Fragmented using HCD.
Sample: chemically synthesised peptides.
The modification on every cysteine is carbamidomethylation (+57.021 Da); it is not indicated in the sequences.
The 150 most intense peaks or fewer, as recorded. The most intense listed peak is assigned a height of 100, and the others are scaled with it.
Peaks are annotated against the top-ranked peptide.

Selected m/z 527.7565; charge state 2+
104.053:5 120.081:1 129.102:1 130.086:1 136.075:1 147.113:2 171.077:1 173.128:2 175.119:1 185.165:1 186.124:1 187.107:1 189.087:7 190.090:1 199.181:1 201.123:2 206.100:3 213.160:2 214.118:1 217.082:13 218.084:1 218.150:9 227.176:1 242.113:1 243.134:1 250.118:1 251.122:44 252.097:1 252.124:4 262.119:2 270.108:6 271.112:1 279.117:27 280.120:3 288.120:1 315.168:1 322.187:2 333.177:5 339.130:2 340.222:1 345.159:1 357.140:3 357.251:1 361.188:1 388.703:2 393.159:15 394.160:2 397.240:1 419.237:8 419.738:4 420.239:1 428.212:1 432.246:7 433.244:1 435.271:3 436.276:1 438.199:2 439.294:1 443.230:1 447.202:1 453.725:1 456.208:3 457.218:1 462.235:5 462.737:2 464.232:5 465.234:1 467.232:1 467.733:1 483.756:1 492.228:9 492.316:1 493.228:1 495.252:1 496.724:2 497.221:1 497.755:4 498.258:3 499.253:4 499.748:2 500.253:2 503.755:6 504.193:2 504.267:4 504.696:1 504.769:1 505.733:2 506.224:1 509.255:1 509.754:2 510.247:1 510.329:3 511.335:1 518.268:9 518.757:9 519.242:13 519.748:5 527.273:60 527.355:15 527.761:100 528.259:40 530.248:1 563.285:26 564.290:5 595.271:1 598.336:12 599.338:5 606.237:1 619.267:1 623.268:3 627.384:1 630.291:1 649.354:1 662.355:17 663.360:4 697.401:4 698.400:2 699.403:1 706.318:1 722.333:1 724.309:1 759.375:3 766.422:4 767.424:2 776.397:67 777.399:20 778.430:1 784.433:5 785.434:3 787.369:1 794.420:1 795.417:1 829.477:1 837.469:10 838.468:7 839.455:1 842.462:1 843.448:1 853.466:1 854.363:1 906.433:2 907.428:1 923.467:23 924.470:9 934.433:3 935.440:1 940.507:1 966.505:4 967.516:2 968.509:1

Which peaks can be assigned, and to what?
ion	m/z
y1 +K	147.113
y2 +A	218.150
y3 +D	333.177
y4 +V	432.246
y5 +M	563.285
y6 +V	662.355
y7 +N	776.397
y7^2	388.703
y8 +F	923.467
y8^2	462.235
b2 +MF	279.117
b3 +N	393.159
b4 +V	492.228
b5 +M	623.268
b6 +V	722.333
y1-H2O	129.102
y1-NH3	130.086
y2-NH3	201.123
y3-H2O	315.168
y7-NH3	759.375
y8-NH3	906.433
y8-NH3^2	453.725
b5-NH3	606.237
a2	251.122
a4	464.232
a5	595.271
precursor-H2O^2	518.757
precursor-NH3^2	519.242
precursor^2	527.761
internal NV-CO	186.124
internal NV	214.118
internal FN	262.119
internal NVM	345.159
internal FNV	361.188
M immonium	104.053
F immonium	120.081
a2 isotope	252.124
b2 isotope	280.120
b3 isotope	394.160
y8^2 isotope	462.737
a4 isotope	465.234
b4 isotope	493.228
precursor-NH3^2 isotope	519.748
precursor^2 isotope	528.259
y5 isotope	564.290
y6 isotope	663.360
y7 isotope	777.399
y8 isotope	924.470

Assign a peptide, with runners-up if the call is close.
MFNVMVDAK (high, 99%)

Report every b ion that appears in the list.
b2, b3, b4, b5 and b6.

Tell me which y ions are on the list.
y1, y2, y3, y4, y5, y6, y7 and y8.